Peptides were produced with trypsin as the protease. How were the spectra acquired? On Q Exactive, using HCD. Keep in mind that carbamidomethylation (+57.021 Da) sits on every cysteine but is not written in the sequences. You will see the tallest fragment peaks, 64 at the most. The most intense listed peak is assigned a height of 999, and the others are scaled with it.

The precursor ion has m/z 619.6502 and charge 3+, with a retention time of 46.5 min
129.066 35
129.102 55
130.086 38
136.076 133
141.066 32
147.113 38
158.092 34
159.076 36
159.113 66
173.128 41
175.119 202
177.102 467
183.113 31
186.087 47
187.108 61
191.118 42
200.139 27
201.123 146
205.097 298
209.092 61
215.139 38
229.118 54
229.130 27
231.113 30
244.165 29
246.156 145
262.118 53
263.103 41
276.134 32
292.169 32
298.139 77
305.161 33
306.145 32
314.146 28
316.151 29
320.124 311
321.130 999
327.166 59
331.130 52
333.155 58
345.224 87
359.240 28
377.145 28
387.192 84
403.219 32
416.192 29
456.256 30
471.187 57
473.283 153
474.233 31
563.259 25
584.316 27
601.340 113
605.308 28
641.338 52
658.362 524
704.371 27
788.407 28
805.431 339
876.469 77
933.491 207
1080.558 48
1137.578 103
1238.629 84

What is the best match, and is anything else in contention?
1. GFDLSVTGFGAFGQQVAR (confidence 99%)

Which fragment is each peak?
175.12 y1
246.16 y2
345.22 y3
473.28 y4
601.34 y5
658.36 y6
805.43 y7
403.22 y7(2+)
876.47 y8
933.49 y9
1080.56 y10
1137.58 y11
1238.63 y12
205.10 b2
320.12 b3
158.09 y1-17
229.13 y2-17
456.26 y4-17
584.32 y5-17
641.34 y6-17
788.41 y7-17
177.10 a2
129.07 int. GA
141.07 int. TG-18
159.08 int. TG
159.11 int. SV-28
173.13 int. LS-28
183.11 int. LS-18
186.09 int. GQ
187.11 int. SV
201.12 int. LS
229.12 int. DL
262.12 int. GFG
263.10 int. FD
276.13 int. FGA
298.14 int. DLS-18
306.15 int. TGF
314.15 int. GQQ
316.15 int. DLS
333.16 int. FGQ

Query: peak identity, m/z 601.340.
m/z 601.340: y5, the last 5 residues (QQVAR), charge 1+.

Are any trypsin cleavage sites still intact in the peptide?
Missed cleavages: none.